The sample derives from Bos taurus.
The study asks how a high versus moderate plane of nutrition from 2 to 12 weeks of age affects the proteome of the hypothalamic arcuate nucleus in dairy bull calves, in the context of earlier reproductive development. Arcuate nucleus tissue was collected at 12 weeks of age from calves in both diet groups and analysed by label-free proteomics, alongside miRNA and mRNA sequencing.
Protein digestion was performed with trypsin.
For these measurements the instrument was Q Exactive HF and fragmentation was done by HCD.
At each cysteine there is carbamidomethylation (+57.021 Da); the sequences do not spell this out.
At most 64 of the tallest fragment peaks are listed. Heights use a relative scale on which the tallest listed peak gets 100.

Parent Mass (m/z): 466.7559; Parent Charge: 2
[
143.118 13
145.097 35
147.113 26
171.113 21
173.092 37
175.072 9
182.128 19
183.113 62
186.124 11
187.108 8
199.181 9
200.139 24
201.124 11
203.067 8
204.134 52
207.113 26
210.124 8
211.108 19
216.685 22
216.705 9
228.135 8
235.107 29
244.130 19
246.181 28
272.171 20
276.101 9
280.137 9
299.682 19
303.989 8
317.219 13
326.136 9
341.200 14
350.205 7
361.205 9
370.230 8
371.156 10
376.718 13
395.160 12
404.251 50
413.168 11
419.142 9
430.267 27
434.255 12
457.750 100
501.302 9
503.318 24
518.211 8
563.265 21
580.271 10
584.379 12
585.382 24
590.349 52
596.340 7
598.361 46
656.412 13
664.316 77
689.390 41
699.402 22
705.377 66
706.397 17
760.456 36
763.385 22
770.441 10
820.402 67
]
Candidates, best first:
  QVDSVSIGK	confident
Formula: C39H69N11O15; Monoisotopic mass: 931.4975 Da; Error: -0.2 ppm; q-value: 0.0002; Taxon: Bos taurus; Neutral mass: 931.497 Da; Order taken from the database: Q1-V2
What each peak is: 147.113 y1 | 204.134 y2 | 317.219 y3 | 404.251 y4 | 503.318 y5 | 590.349 y6 | 705.377 y7 | 228.135 b2 | 186.124 y2-H2O | 187.108 y2-NH3 | 210.124 b2-H2O | 211.108 b2-NH3 | 326.136 b3-NH3 | 413.168 b4-NH3 | 200.139 a2 | 457.750 precursor-H2O++
Apparently also in the isolation window: LGVTSDDVK/2 at m/z 467.25, with 171.113 b2 | 246.181 y2 | 361.205 y3 | 563.265 y5 | 664.316 y6 | 763.385 y7 | 820.402 y8